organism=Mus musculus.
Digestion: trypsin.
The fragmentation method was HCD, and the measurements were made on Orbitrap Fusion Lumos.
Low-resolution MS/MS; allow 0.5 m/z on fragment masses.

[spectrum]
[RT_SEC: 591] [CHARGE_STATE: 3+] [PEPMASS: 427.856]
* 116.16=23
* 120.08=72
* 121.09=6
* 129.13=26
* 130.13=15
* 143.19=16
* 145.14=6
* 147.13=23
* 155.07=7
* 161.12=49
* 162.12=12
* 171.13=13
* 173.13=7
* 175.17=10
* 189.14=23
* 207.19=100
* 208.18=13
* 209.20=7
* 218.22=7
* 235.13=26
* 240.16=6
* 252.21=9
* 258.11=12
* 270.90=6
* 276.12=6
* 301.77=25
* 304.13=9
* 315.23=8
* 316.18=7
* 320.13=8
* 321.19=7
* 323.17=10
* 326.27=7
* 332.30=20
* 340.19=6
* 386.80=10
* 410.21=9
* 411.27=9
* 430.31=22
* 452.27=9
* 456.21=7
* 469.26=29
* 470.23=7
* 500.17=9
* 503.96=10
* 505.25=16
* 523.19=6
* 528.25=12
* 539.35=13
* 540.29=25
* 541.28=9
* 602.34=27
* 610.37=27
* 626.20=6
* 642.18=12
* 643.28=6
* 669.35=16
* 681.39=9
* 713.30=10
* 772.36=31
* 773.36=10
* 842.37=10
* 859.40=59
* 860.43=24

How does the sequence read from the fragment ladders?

The precursor has m/z 427.856 and charge 3+, which gives a neutral mass of 1280.546 Da.

Reading the y ions from the C-terminus, with water plus a proton (19.018) as the start:
y1 147.13: +128.11 = K/Q
y2 218.22: +71.09 = A
y3 332.30: +114.08 = N
y4 469.26: +136.96 = H
y5 540.29: +71.03 = A
y6 669.35: +129.06 = E
y7 772.36: +103.01 = C
y8 859.40: +87.04 = S
Mass difference, last y ion to MH+: 422.15 = a stretch that the mass alone does not identify

Reading the b ions from the N-terminus, with a proton (1.007) as the start:
b2 189.14: +188.13 = a gap consistent with G + M, or S + T
b3 276.12: +86.98 = S

b 276.12 plus y 859.40 differs from the neutral mass plus two protons by 147.04 = F

The steps fix <gap 188.13>SFSCEAHNA(K/Q), where a mass stands for residues that they leave open.

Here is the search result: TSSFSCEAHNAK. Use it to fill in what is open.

188.13 Da is TS, whose residues add up to 188.080.
The peptide's calculated mass is 1280.546 Da.

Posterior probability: 0.99
Marked peaks: [(120.08, "immonium F"), (129.13, "y1-H2O"), (147.13, "y1"), (161.12, "a2"), (171.13, "b2-H2O"), (189.14, "b2"), (218.22, "y2"), (235.13, "y4 2+"), (258.11, "b3-H2O or y7 3+"), (270.90, "y5 2+"), (276.12, "b3"), (326.27, "y6-H2O 2+"), (332.30, "y3"), (386.80, "y7 2+"), (430.31, "y8 2+"), (452.27, "y4-NH3"), (469.26, "y4"), (470.23, "y4 isotope"), (503.96, "y9 2+"), (540.29, "y5"), (541.28, "y5 isotope"), (669.35, "y6"), (772.36, "y7"), (773.36, "y7 isotope"), (842.37, "y8-NH3"), (859.40, "y8"), (860.43, "y8 isotope")]